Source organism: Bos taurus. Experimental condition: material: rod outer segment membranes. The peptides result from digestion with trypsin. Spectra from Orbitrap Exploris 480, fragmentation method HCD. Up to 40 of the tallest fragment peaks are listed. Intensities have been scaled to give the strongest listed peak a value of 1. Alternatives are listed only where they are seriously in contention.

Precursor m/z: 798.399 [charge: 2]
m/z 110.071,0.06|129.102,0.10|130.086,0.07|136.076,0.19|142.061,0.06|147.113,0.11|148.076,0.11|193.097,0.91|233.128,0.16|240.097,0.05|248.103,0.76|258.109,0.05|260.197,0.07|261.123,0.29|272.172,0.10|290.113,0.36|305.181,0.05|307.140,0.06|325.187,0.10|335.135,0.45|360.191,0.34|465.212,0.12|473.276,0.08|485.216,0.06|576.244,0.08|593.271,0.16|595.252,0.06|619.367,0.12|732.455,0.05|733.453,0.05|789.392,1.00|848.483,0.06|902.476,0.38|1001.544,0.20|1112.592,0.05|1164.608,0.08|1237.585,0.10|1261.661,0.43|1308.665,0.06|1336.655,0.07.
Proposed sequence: [Carbamidomethyl]-YNPYVLPVQC[Carbamidomethyl]TGK [0.70]
Neutral mass: 1594.783 Da
Peak assignments:
789.39  y7
193.10  a1
335.14  b2
1261.66  y11
902.48  y8
360.19  internal PYV
261.12  internal PY
1001.54  y9
136.08  imm Y
233.13  internal PY-CO
593.27  y5
465.21  y4
147.11  y1
129.10  y1-H2O
325.19  internal PVQ
473.28  internal PYVL
1164.61  y10
576.24  y5-NH3
130.09  y1-NH3
595.25  b4
485.22  internal PVQC[Carbamidomethyl]
307.14  a2
305.18  y3